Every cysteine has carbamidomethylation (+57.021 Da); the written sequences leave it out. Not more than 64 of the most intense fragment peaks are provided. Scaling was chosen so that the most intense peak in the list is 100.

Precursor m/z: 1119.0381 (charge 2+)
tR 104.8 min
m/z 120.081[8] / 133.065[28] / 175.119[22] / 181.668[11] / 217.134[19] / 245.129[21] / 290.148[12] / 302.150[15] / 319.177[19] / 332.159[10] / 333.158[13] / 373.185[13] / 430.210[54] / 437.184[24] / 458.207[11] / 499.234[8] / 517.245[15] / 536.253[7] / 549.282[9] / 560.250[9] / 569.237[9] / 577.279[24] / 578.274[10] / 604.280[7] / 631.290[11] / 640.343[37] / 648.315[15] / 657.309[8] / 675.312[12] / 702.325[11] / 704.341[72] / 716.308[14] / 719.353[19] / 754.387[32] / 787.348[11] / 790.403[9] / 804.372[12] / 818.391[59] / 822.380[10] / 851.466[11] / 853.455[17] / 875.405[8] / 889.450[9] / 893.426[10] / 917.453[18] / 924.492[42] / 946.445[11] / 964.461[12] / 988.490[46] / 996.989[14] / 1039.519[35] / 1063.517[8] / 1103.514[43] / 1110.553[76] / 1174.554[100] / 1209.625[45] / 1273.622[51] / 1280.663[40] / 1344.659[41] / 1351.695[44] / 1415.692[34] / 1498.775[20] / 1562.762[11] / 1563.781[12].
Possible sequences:
  ASSPFGQFAAVADAVNPAVM[Oxidation]DR [very high]
Formula: C97H149N27O32S
Theoretical neutral mass: 2236.0583 Da
Matched intensity: 83%
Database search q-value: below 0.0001
Organism: Mycobacterium tuberculosis
Order not shown by the fragments: A1-Q7, P17-A18
Annotated peaks:
imm(F) 120.08
y1 175.12
PF-CO internal 217.13
PF internal 245.13
y2 290.15
PFG internal 302.15
SPF internal 332.16
FGQ internal 333.16
y3-CH4SO 373.19
PFGQ internal 430.21
y3 437.18
y4 536.25
PFGQF internal 577.28
y6-CH4SO 640.34
PFGQFA internal 648.32
b7-H2O 657.31
b7 675.31
y6 704.34
y7-CH4SO 754.39
b8-H2O 804.37
y7 818.39
b8 822.38
y8-CH4SO 853.46
b9-H2O 875.41
b9 893.43
y8 917.45
y9-CH4SO 924.49
b10-H2O 946.45
b10 964.46
y9 988.49
y10-CH4SO 1039.52
b11 1063.52
y10 1103.51
y11-CH4SO 1110.55
y11 1174.55
y12-CH4SO 1209.63
y12 1273.62
y13-CH4SO 1280.66
y13 1344.66
y14-CH4SO 1351.70
y14 1415.69
y15-CH4SO 1498.78
y15 1562.76

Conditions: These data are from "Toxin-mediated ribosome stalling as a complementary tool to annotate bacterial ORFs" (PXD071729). The sample under study is from Mycobacterium tuberculosis H37Rv. The peptides result from digestion with trypsin. What were the spectra measured on? Orbitrap Eclipse.